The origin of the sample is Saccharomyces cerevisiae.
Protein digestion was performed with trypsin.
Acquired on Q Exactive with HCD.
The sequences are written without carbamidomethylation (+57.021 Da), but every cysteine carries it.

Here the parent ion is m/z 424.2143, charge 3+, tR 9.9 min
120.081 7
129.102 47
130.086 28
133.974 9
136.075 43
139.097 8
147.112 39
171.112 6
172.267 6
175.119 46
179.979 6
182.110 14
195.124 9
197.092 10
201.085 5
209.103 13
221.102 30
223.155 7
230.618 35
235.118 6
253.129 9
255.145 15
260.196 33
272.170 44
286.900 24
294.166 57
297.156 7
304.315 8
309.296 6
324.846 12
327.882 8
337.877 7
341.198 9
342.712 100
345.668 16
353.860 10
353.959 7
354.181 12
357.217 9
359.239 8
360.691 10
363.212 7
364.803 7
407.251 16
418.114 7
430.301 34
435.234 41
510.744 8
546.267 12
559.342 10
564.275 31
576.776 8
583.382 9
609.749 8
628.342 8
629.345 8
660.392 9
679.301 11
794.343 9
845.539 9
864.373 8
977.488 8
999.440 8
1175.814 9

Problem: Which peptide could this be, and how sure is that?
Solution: RHLANDEYPR
Estimated confidence: 0.99

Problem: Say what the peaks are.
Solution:
136.075,Y immonium
175.119,y1
195.124,b3-18^2
255.145,y2-17
272.170,y2
294.166,b2
345.668,b6-17^2
354.181,b6^2
407.251,b3
435.234,y3
546.267,y4-18
564.275,y4
679.301,y5
864.373,y7

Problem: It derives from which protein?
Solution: Dolichyl-diphosphooligosaccharide--protein glycosyltransferase subunit WBP1 (WBP1, P33767), residues 376 to 385.